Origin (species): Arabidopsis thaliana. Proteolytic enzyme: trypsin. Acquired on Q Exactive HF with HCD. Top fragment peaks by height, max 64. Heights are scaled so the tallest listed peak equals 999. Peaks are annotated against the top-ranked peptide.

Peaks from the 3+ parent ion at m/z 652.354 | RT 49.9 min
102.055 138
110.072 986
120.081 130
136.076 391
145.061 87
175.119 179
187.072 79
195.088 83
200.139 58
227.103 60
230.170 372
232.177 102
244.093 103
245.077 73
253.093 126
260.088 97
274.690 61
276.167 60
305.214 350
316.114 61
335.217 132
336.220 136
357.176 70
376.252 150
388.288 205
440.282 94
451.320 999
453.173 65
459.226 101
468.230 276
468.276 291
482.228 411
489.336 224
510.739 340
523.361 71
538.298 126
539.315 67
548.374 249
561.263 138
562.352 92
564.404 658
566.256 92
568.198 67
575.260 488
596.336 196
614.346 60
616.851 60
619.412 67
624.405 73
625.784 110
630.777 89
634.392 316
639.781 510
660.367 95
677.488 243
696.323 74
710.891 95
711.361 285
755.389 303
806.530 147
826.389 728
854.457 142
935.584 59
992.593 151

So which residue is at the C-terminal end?
Lysine, written K.

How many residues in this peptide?
A total of 11 residues.

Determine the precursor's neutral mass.
Taking the proton mass 1.00728 off the m/z and then multiplying by 3 gives 1954.040 Da.

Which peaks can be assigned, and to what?
mz,ion
451.320,y1
564.404,y2
677.488,y3
806.530,y4
992.593,y6
468.276,b1
596.336,b2
711.361,b3
826.389,b4
482.228,b5^2+
510.739,b6^2+
575.260,b7^2+
639.781,b8^2+
696.323,b9^2+
566.256,b7-H2O^2+
630.777,b8-H2O^2+
440.282,a1
187.072,int(GE)
195.088,int(HG)
244.093,int(QD)
253.093,int(DH)
316.114,int(GEE)
453.173,int(HGEE)
102.055,Imm-E
110.072,Imm-H
136.076,Imm-Y
305.214,cleaved tag

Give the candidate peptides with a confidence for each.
{"[+304.2071]-YQDDHGEEILK[+304.2071]": "fairly high"}